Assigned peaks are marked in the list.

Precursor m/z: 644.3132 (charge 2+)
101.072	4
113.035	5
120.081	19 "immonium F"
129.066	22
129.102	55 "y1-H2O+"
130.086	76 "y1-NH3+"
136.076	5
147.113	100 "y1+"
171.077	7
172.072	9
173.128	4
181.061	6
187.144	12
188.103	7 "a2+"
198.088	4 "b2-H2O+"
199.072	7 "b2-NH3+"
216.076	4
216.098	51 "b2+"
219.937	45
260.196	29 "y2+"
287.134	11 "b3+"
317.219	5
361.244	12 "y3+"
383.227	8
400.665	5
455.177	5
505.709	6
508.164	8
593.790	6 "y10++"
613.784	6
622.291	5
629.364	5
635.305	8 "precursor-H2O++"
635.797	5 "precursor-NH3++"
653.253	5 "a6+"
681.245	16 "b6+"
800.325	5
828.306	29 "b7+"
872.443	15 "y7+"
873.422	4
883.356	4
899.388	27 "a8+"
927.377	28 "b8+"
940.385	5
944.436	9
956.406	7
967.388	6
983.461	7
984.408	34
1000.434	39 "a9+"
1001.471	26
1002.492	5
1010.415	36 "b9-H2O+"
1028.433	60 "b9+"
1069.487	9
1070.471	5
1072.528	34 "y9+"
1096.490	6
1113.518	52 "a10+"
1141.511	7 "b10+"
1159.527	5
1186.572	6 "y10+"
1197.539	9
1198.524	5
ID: TNAENEFVTIK with a sodium ion in place of a proton (+21.982 Da); the site is not settled (good)
Source protein: Keratin, type II cytoskeletal 1 (KRT1, P04264)
Residues: 278-288
Protein's organism: Homo sapiens
Precursor neutral mass: 1286.612 Da

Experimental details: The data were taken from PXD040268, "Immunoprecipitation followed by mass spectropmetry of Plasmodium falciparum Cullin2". Sample source (organism): Plasmodium falciparum 3D7. The proteins were cleaved with trypsin. The mass spectrometer used was Q Exactive HF, with HCD as the fragmentation method.